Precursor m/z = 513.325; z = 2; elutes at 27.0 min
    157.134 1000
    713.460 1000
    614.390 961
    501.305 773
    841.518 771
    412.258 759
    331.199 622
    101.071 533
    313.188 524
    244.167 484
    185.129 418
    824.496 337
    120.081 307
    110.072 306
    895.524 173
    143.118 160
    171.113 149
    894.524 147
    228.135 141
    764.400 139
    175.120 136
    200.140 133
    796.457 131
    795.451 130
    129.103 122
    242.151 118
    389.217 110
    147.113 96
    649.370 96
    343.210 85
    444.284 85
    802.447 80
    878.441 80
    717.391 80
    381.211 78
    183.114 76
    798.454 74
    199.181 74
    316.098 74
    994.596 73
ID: ALQVLGISPK [near certain, 99%]
Chemical formula: C47H84N12O13
Calculated mass: 1024.6281 Da
Explained intensity: 79%
Bond coverage: 8 of 9
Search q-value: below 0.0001
From protein: glycogen phosphorylase (DVU_2349, Q729K1)
Location: 261-270
Neutral mass: 1024.635 Da
Fragment ions:
* 101.071 = Imm-Q
* 129.103 = y1-H2O+
* 143.118 = int(LG-CO)
* 147.113 = y1+
* 157.134 = a2+
* 171.113 = int(LG)
* 185.129 = b2+
* 200.140 = int(QV-CO)
* 228.135 = int(QV)
* 242.151 = y5-H2O++
* 244.167 = y2+
* 313.188 = b3+
* 331.199 = y3+
* 412.258 = b4+
* 444.284 = y4+
* 501.305 = y5+
* 614.390 = y6+
* 713.460 = y7+
* 824.496 = y8-NH3+
* 841.518 = y8+
Likely co-fragmented peptide: FNDFIVDR, charge 2, m/z 513.26; its peaks: y1+ 175.120, y3+ 389.217, y5+ 649.370, y6+ 764.400, y7+ 878.441

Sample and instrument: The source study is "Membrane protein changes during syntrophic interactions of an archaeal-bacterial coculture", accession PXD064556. The study's record names Nitratidesulfovibrio vulgaris str. Hildenborough and Methanococcus maripaludis S2. Experimental condition: material: whole cells; medium: CCMA medium, anaerobic, 37 °C; time: stationary phase. Protein digestion was performed with trypsin. Precursors were fragmented using HCD; instrument: Orbitrap Exploris 480.